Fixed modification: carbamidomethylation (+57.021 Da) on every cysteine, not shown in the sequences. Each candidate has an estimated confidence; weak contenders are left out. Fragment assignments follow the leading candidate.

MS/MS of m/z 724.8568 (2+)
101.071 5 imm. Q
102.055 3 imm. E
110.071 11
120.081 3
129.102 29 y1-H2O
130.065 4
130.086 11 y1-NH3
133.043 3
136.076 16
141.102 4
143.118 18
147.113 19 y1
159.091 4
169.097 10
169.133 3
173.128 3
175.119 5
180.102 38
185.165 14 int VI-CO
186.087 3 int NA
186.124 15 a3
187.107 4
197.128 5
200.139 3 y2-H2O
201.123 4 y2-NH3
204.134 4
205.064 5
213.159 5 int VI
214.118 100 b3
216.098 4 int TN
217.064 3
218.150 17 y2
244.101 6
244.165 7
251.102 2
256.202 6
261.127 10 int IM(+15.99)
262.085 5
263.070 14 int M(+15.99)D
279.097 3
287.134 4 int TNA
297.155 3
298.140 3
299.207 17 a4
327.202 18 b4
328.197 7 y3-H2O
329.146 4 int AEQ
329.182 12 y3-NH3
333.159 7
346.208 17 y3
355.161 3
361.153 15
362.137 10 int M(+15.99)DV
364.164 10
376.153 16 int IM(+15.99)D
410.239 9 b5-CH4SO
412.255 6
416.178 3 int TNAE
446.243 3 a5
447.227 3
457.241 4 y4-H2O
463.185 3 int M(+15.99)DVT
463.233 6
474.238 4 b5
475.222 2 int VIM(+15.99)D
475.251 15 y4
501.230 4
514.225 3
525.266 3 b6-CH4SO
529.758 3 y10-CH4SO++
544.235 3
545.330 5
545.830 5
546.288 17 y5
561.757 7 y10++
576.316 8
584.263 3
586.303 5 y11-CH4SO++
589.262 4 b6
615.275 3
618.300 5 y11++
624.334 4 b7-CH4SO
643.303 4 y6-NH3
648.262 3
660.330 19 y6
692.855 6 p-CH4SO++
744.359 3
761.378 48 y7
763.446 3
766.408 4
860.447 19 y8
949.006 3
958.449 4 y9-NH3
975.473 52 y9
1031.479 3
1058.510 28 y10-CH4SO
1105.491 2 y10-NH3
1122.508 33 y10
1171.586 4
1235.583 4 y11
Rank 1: GGVIM(+15.99)DVTNAEQAK [very strong]
Modifications: oxidation on M5
Molecular formula: C59H101N17O23S
Calculated mass: 1447.6977 Da
Mass error: +0.9 ppm
Share of listed intensity explained: 70%
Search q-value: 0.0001
Source protein: Pyridoxal 5'-phosphate synthase subunit PdxS (pdxS, C7GBJ9)
Protein positions: 23-36
Residues whose order the peaks leave open: G1-V3

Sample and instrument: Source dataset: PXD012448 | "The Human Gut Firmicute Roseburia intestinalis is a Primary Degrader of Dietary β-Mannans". Sample organism: Roseburia intestinalis L1-82. Sample details: strain: L1-82; genome: PRJNA30005; medium: YCFA with 0.5% glucose; time: mid-exponential phase. The digestion used trypsin. Fragment spectra were generated by HCD and measured on Q Exactive.